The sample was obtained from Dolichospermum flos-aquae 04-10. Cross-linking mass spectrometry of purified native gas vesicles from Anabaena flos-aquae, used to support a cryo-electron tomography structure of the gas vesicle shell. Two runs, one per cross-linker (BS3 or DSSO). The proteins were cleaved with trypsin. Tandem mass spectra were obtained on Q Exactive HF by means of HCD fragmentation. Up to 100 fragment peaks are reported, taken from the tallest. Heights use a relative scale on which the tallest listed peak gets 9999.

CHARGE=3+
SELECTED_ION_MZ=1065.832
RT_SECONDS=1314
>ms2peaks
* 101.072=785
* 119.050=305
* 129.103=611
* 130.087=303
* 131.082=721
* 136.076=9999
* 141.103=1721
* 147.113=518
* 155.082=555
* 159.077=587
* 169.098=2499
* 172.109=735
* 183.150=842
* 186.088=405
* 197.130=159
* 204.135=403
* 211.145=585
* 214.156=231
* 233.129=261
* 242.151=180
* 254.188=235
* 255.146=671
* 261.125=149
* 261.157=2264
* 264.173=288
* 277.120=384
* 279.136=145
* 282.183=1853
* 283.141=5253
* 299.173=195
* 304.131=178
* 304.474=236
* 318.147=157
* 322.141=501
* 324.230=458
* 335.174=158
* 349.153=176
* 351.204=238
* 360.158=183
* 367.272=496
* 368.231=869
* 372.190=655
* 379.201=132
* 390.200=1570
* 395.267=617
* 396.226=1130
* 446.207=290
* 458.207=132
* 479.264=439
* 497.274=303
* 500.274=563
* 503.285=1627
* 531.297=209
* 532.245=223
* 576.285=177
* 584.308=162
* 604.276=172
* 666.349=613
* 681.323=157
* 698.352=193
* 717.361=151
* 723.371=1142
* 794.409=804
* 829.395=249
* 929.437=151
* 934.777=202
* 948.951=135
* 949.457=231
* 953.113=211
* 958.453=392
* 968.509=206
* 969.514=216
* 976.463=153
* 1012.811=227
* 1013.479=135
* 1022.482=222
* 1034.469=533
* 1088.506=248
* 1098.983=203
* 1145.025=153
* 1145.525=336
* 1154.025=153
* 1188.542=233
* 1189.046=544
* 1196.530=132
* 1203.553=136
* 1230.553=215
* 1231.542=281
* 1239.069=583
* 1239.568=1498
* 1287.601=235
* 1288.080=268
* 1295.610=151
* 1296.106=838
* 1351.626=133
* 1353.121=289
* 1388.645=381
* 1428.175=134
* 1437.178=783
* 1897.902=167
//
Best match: APILSDSSCKSAYPGQITSNMFCAGYLEGGK (prob. 90%)
Taxon: Bos taurus
Neutral mass: 3194.474 Da
Peak annotations:
- 101.07: immonium Q
- 129.10: y1-H2O
- 130.09: y1-NH3
- 131.08: y3++
- 136.08: immonium Y
- 141.10: a2
- 147.11: y1
- 155.08: int(PG)
- 159.08: int(SA)
- 169.10: b2
- 183.15: int(PI-CO)
- 186.09: int(GQ)
- 204.14: y2
- 211.15: int(PI)
- 214.16: int(QI-CO)
- 233.13: int(YP-CO)
- 242.15: int(QI)
- 254.19: a3
- 261.13: int(YP)
- 261.16: y3
- 264.17: b3-H2O
- 282.18: b3
- 283.14: int(PGQ)
- 299.17: int(GQI)
- 304.13: int(SAY-H2O)
- 318.15: int(YPG)
- 322.14: int(SAY)
- 324.23: int(PIL)
- 367.27: a4
- 372.19: y4-H2O
- 390.20: y4
- 395.27: b4
- 396.23: int(PGQI)
- 446.21: int(YPGQ)
- 497.27: int(PGQIT)
- 503.29: y5
- 584.31: int(PGQITS)
- 666.35: y6
- 723.37: y7
- 794.41: y8
- 1088.51: y21-H2O++